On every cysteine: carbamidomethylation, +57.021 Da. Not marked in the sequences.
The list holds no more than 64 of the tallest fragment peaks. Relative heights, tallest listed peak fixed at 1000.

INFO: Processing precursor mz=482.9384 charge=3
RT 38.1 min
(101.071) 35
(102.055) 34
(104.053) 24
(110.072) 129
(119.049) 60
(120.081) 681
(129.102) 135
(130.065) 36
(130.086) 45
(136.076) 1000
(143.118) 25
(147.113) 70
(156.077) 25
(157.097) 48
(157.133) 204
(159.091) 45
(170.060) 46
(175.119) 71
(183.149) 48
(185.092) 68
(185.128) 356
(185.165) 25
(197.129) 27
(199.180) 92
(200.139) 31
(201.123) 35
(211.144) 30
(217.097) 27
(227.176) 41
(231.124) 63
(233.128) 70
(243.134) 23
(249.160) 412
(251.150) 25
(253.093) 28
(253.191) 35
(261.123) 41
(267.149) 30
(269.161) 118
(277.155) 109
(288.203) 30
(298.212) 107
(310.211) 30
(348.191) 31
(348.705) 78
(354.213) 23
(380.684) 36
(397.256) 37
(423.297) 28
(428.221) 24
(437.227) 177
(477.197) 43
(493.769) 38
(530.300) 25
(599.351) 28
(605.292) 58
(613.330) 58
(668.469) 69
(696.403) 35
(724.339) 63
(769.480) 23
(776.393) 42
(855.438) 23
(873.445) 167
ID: YLALLPYTDKHL
Match probability: 0.99
Next best: none
Mods: none
Formula: C70H107N15O18
Measured neutral mass: 1445.793 Da
Annotated peaks: {"110.072": "immonium H", "136.076": "immonium Y", "157.133": "internal-LA-CO", "183.149": "internal-LP-CO", "185.128": "internal-LA", "199.180": "internal-LL-CO", "211.144": "internal-LP", "227.176": "internal-LL", "233.128": "internal-PY-CO", "249.160": "a2", "251.150": "y2-H2O", "261.123": "internal-PY", "269.161": "y2", "277.155": "b2", "298.212": "internal-LAL", "348.191": "b3", "397.256": "y3", "428.221": "y7-H2O++", "437.227": "y7++", "477.197": "internal-PYTD", "493.769": "y8++", "605.292": "internal-PYTDK", "613.330": "y5", "776.393": "y6", "855.438": "y7-H2O", "873.445": "y7"}

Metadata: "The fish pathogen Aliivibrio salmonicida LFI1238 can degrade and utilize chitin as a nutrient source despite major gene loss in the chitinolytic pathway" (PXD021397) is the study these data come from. Organism of origin: Aliivibrio salmonicida LFI1238. Conditions of this sample: strain: LFI1238; medium: minimal medium with 1% beta-chitin as sole carbon source; time: mid-exponential phase. Peptides were produced with trypsin as the protease. Tandem mass spectra were obtained on Q Exactive by means of HCD fragmentation.